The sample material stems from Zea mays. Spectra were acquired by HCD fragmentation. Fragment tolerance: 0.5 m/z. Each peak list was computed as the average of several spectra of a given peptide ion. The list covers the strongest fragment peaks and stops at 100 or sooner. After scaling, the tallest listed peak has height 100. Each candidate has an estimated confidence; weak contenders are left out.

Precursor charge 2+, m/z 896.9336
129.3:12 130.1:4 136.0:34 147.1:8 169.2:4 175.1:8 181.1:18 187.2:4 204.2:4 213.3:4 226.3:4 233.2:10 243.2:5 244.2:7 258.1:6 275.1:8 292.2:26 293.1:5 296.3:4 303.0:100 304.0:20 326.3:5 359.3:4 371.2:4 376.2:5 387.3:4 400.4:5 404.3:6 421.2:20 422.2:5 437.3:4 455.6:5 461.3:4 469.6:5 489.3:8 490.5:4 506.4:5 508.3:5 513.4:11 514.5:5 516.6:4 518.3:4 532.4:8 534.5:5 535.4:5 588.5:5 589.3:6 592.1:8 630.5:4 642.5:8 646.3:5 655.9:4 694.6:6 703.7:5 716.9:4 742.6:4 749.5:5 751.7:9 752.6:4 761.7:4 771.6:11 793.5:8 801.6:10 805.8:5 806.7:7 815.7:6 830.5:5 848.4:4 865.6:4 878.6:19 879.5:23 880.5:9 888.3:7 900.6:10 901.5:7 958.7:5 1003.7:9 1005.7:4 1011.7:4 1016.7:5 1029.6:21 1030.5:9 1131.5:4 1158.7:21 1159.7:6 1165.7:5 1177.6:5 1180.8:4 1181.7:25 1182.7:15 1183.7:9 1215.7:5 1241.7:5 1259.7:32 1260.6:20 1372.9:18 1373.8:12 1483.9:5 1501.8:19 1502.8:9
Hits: {"YQELTEEEEELRPK": "near certain, 99%"}
Modified residues: none
Chemical formula: C77H121N19O30
Calculated monoisotopic mass: 1791.8527 Da
Explained intensity: 36%
Stretches of unproven order: Y1-Q2
Assigned peaks: y1 (147.1) | y2 (244.2) | y3 (400.4) | y4 (513.4) | y5 (642.5) | y6 (771.6) | y7 (900.6) | y8 (1029.6) | y9 (1158.7) | y10 (1259.7) | y11 (1372.9) | y12 (1501.8) | y12++ (751.7) | b2 (292.2) | b3 (421.2) | b4 (534.5) | y2-H2O (226.3) | y8-H2O (1011.7) | y10-H2O (1241.7) | b2-NH3 (275.1) | b3-NH3 (404.3) | b3 iso1 (422.2) | y4 iso1 (514.5) | y7 iso1 (901.5) | y8 iso1 (1030.5) | y9 iso1 (1159.7) | y10 iso1 (1260.6) | y11 iso1 (1373.8) | y12 iso1 (1502.8)